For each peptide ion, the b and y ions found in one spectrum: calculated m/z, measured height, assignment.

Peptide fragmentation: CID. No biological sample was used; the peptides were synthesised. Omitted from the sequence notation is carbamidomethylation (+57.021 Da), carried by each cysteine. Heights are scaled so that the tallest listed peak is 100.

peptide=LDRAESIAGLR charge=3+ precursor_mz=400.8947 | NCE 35
BEGIN PEAKS
ion at 173.116, 6 (y3++)
ion at 175.119, 5 (y1+)
ion at 208.634, 17 (y4++)
ion at 229.118, 3 (b2+)
ion at 265.176, 10 (y5++)
ion at 288.203, 9 (y2+)
ion at 293.153, 7 (b5++)
ion at 308.692, 6 (y6++)
ion at 336.669, 6 (b6++)
ion at 345.224, 75 (y3+)
ion at 373.214, 7 (y7++)
ion at 385.219, 11 (b3+)
ion at 393.211, 39 (b7++)
ion at 416.262, 100 (y4+)
ion at 428.730, 35 (b8++)
ion at 457.241, 3 (b9++)
ion at 486.783, 7 (y9++)
ion at 513.783, 1 (b10++)
ion at 529.346, 5 (y5+)
ion at 544.296, 8 (y10++)
ion at 585.299, 14 (b5+)
ion at 616.378, 5 (y6+)
ion at 672.331, 19 (b6+)
ion at 785.415, 9 (b7+)
END PEAKS

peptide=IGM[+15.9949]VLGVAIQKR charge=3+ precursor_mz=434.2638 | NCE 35
BEGIN PEAKS
ion at 171.113, 6 (b2+)
ion at 175.119, 1 (y1+)
ion at 272.682, 2 (y4++)
ion at 308.200, 3 (y5++)
ion at 318.148, 5 (b3+)
ion at 357.735, 2 (y6++)
ion at 386.245, 13 (y7++)
ion at 417.217, 3 (b4+)
ion at 442.787, 13 (y8++)
ion at 492.322, 28 (y9++)
ion at 530.301, 3 (b5+)
ion at 544.357, 3 (y4+)
ion at 563.836, 2 (b11++)
ion at 565.839, 49 (y10++)
ion at 587.322, 2 (b6+)
ion at 594.350, 100 (y11++)
ion at 615.394, 5 (y5+)
ion at 686.391, 1 (b7+)
ion at 771.484, 2 (y7+)
END PEAKS

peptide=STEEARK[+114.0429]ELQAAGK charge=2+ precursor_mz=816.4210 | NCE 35
BEGIN PEAKS
ion at 275.171, 45 (y3+)
ion at 346.208, 52 (y4+)
ion at 358.701, 2 (y7++)
ion at 447.172, 6 (b4+)
ion at 458.728, 5 (b7++)
ion at 474.267, 23 (y5+)
ion at 518.209, 11 (b5+)
ion at 523.249, 5 (b8++)
ion at 557.820, 10 (y9++)
ion at 579.791, 12 (b9++)
ion at 587.351, 71 (y6+)
ion at 593.339, 81 (y10++)
ion at 643.820, 16 (b10++)
ion at 657.860, 43 (y11++)
ion at 674.310, 42 (b6+)
ion at 679.339, 37 (b11++)
ion at 714.857, 100 (b12++)
ion at 716.394, 27 (y7+)
ion at 722.381, 18 (y12++)
ion at 743.368, 52 (b13++)
ion at 772.905, 15 (y13++)
ion at 916.448, 25 (b7+)
ion at 958.532, 19 (y8+)
ion at 1045.491, 89 (b8+)
ion at 1114.633, 9 (y9+)
ion at 1158.575, 70 (b9+)
ion at 1185.670, 8 (y10+)
ion at 1286.634, 92 (b10+)
ion at 1314.712, 5 (y11+)
ion at 1357.671, 66 (b11+)
ion at 1428.708, 81 (b12+)
ion at 1443.755, 4 (y12+)
ion at 1485.729, 21 (b13+)
END PEAKS

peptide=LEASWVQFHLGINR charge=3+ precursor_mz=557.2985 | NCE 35
BEGIN PEAKS
ion at 243.134, 9 (b2+)
ion at 314.171, 2 (b3+)
ion at 428.743, 1 (y7++)
ion at 459.267, 1 (y4+)
ion at 492.772, 2 (y8++)
ion at 542.307, 7 (y9++)
ion at 572.352, 2 (y5+)
ion at 635.346, 5 (y10++)
ion at 678.862, 18 (y11++)
ion at 686.351, 1 (b6+)
ion at 714.381, 100 (y12++)
ion at 778.902, 10 (y13++)
END PEAKS

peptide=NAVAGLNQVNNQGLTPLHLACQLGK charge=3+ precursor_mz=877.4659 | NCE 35
BEGIN PEAKS
ion at 285.156, 9 (b3+)
ion at 338.676, 1 (y6++)
ion at 356.193, 3 (b4+)
ion at 413.214, 1 (b5+)
ion at 463.747, 2 (y8++)
ion at 520.289, 2 (y9++)
ion at 526.298, 3 (b6+)
ion at 568.816, 12 (y10++)
ion at 605.308, 3 (y5+)
ion at 619.340, 10 (y11++)
ion at 640.341, 6 (b7+)
ion at 675.882, 2 (y12++)
ion at 676.345, 3 (y6+)
ion at 704.392, 6 (y13++)
ion at 768.400, 11 (b8+)
ion at 789.429, 3 (y7+)
ion at 825.443, 7 (y15++)
ion at 867.468, 4 (b9+)
ion at 882.465, 4 (y16++)
ion at 921.484, 2 (b18++)
ion at 926.488, 2 (y8+)
ion at 931.999, 22 (y17++)
ion at 978.026, 3 (b19++)
ion at 981.511, 2 (b10+)
ion at 996.028, 15 (y18++)
ion at 1013.545, 2 (b20++)
ion at 1039.572, 2 (y9+)
ion at 1053.050, 44 (y19++)
ion at 1093.560, 2 (b21++)
ion at 1109.592, 13 (y20++)
ion at 1136.625, 7 (y10+)
ion at 1138.102, 67 (y21++)
ion at 1173.621, 100 (y22++)
ion at 1214.132, 3 (b23++)
ion at 1223.613, 8 (b12+)
ion at 1237.672, 2 (y11+)
ion at 1242.642, 5 (b24++)
ion at 1258.674, 1 (y24++)
ion at 1280.634, 2 (b13+)
ion at 1350.756, 2 (y12+)
ion at 1393.718, 2 (b14+)
ion at 1407.778, 1 (y13+)
ion at 1494.766, 2 (b15+)
END PEAKS

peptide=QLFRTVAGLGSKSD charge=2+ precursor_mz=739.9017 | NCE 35
BEGIN PEAKS
ion at 349.172, 8 (y3+)
ion at 436.204, 6 (y4+)
ion at 437.251, 2 (b8++)
ion at 493.225, 25 (y5+)
ion at 493.793, 6 (b9++)
ion at 522.303, 2 (b10++)
ion at 545.319, 6 (b4+)
ion at 545.796, 4 (y11++)
ion at 565.819, 4 (b11++)
ion at 606.309, 15 (y6+)
ion at 619.330, 8 (y12++)
ion at 629.867, 12 (b12++)
ion at 646.367, 35 (b5+)
ion at 663.331, 38 (y7+)
ion at 673.383, 100 (b13++)
ion at 675.872, 10 (y13++)
ion at 745.436, 8 (b6+)
ion at 816.473, 37 (b7+)
ion at 833.436, 6 (y9+)
ion at 873.494, 12 (b8+)
ion at 934.484, 8 (y10+)
ion at 986.578, 60 (b9+)
ion at 1043.600, 21 (b10+)
ion at 1090.585, 4 (y11+)
ion at 1130.632, 29 (b11+)
ion at 1237.654, 6 (y12+)
END PEAKS

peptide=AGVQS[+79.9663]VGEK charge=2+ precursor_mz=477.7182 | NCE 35
BEGIN PEAKS
ion at 147.113, 8 (y1+)
ion at 228.134, 33 (b3+)
ion at 276.155, 2 (y2+)
ion at 300.125, 2 (y5++)
ion at 333.177, 58 (y3+)
ion at 356.193, 21 (b4+)
ion at 364.155, 48 (y6++)
ion at 413.689, 100 (y7++)
ion at 432.245, 19 (y4+)
ion at 442.200, 19 (y8++)
ion at 599.244, 62 (y5+)
ion at 622.260, 7 (b6+)
ion at 679.281, 6 (b7+)
ion at 727.302, 24 (y6+)
ion at 808.324, 3 (b8+)
ion at 826.371, 9 (y7+)
ion at 883.392, 4 (y8+)
END PEAKS

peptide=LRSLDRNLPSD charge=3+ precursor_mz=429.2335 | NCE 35
BEGIN PEAKS
ion at 134.045, 6 (y1+)
ion at 318.130, 26 (y3+)
ion at 371.222, 2 (b6++)
ion at 484.785, 100 (b8++)
ion at 533.312, 4 (b9++)
ion at 576.828, 72 (b10++)
ion at 585.336, 1 (b5+)
ion at 586.805, 1 (y10++)
END PEAKS

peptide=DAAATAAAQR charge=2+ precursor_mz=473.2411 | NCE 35
BEGIN PEAKS
ion at 175.119, 15 (y1+)
ion at 187.071, 25 (b2+)
ion at 258.108, 52 (b3+)
ion at 258.648, 4 (y5++)
ion at 303.178, 25 (y2+)
ion at 309.172, 3 (y6++)
ion at 329.146, 57 (b4+)
ion at 374.215, 47 (y3+)
ion at 380.209, 28 (y8++)
ion at 415.728, 8 (y9++)
ion at 430.193, 46 (b5+)
ion at 445.252, 72 (y4+)
ion at 501.230, 38 (b6+)
ion at 516.289, 68 (y5+)
ion at 572.267, 33 (b7+)
ion at 617.337, 100 (y6+)
ion at 643.305, 16 (b8+)
ion at 688.374, 56 (y7+)
ion at 759.411, 18 (y8+)
ion at 771.363, 16 (b9+)
END PEAKS

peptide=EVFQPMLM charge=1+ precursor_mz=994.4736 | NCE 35
BEGIN PEAKS
ion at 491.236, 94 (y4+)
ion at 504.245, 10 (b4+)
ion at 601.298, 9 (b5+)
ion at 619.294, 10 (y5+)
ion at 732.339, 15 (b6+)
ion at 766.363, 12 (y6+)
ion at 845.423, 100 (b7+)
END PEAKS

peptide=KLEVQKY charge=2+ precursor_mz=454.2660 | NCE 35
BEGIN PEAKS
ion at 182.081, 50 (y1+)
ion at 242.186, 20 (b2+)
ion at 310.176, 35 (y2+)
ion at 363.729, 18 (b6++)
ion at 371.229, 23 (b3+)
ion at 390.219, 3 (y6++)
ion at 438.235, 23 (y3+)
ion at 470.297, 31 (b4+)
ion at 537.303, 31 (y4+)
ion at 598.356, 58 (b5+)
ion at 666.346, 100 (y5+)
ion at 726.451, 84 (b6+)
ion at 779.430, 90 (y6+)
END PEAKS

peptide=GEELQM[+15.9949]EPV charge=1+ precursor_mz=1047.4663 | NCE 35
BEGIN PEAKS
ion at 316.114, 1 (b3+)
ion at 429.198, 1 (b4+)
ion at 491.217, 5 (y4+)
ion at 557.257, 3 (b5+)
ion at 619.276, 4 (y5+)
ion at 704.292, 11 (b6+)
ion at 732.360, 5 (y6+)
ion at 833.335, 100 (b7+)
ion at 861.402, 3 (y7+)
ion at 930.387, 4 (b8+)
END PEAKS